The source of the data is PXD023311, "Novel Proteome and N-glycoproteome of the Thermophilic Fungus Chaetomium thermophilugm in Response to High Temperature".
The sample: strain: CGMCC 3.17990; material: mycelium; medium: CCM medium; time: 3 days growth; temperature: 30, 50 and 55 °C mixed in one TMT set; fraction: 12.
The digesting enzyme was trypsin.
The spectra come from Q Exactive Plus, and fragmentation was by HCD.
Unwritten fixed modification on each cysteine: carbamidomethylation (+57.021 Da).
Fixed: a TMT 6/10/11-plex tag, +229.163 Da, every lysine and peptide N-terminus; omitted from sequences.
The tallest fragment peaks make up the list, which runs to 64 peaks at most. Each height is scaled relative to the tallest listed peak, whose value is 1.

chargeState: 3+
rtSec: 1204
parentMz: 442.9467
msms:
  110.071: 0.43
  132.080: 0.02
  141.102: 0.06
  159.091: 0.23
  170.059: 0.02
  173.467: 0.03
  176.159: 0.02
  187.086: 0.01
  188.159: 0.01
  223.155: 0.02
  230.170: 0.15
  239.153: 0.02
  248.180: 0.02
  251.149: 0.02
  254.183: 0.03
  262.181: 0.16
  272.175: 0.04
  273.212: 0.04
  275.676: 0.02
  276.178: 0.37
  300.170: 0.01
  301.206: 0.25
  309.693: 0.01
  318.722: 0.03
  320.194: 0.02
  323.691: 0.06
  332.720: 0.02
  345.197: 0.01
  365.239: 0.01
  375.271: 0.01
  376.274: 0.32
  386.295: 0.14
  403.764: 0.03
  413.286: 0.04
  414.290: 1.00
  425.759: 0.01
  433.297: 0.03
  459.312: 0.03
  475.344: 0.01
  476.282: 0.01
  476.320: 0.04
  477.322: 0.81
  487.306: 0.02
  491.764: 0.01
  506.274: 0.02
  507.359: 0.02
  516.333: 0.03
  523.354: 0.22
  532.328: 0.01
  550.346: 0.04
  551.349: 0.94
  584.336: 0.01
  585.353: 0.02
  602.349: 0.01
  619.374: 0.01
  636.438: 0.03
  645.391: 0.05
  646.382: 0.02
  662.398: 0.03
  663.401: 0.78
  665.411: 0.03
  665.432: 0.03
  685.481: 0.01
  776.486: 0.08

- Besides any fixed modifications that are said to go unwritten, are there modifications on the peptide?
  None to report.

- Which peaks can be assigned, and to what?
  376.274  y1
477.322  y2
663.401  y3
776.486  y4
301.206  b1
414.290  b2
551.349  b3
276.178  b3++
332.720  b4++
425.759  b5++
476.282  b6++
459.312  y2-H2O
645.391  y3-H2O
323.691  y3-NH3++
273.212  a1
386.295  a2
523.354  a3
223.155  internal IH-CO
251.149  internal IH
272.175  internal IW-CO
300.170  internal IW
110.071  imm. H
159.091  imm. W
230.170  cleaved tag

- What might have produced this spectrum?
  AIHIWTK
How sure: confident

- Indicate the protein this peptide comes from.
  CENP-V/GFA domain-containing protein (CTHT_0058930, G0SCZ6, Chaetomium thermophilum), residues 95 to 101.

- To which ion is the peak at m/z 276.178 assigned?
  m/z 276.178 is due to b3++, that is, the first 3 residues (AIH), charge 2+.